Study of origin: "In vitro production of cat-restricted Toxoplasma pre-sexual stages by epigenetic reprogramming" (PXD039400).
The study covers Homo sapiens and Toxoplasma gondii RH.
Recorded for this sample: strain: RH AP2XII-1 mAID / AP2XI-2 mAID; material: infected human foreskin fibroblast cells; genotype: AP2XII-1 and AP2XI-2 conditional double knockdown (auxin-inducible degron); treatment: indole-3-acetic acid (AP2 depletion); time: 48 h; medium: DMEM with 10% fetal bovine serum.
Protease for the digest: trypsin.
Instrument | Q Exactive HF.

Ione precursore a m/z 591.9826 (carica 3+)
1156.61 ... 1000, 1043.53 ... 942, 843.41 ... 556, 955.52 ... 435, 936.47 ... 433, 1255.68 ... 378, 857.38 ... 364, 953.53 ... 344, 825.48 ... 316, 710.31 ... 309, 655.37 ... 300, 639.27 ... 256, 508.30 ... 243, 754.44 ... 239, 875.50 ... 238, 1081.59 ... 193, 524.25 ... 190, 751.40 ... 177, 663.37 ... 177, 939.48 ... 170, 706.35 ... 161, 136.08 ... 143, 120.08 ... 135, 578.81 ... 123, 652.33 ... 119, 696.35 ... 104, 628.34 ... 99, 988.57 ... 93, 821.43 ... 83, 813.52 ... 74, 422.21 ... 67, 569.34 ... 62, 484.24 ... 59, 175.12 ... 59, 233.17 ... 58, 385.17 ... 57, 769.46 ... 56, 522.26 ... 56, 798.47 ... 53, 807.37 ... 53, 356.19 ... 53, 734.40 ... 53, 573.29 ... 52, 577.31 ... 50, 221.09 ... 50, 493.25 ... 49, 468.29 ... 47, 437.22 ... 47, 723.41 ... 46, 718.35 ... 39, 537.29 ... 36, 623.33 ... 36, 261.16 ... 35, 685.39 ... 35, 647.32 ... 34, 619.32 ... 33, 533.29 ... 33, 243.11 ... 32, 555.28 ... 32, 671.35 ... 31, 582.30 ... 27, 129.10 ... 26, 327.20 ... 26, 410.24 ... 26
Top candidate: YGANLVLSIHERPTGF
Confidence in the match: highly likely, 90%
Modified residues: none
Calculated monoisotopic mass: 1772.9210 Da
Error: +2.8 ppm
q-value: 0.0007
Protein's organism: Toxoplasma gondii
Measured neutral mass: 1772.926 Da
Specificity: one end was not made by the enzyme
Ions assigned: [(120.08, "imm F"), (136.08, "imm Y"), (221.09, "b2"), (243.11, "internal-GAN"), (327.20, "internal-NLV"), (356.19, "internal-GANL"), (422.21, "y7++"), (522.26, "y9++"), (577.31, "y5"), (578.81, "y10++"), (628.34, "y11++"), (706.35, "y6"), (843.41, "y7"), (939.48, "y8-NH3"), (1043.53, "y9"), (1156.61, "y10"), (1255.68, "y11")]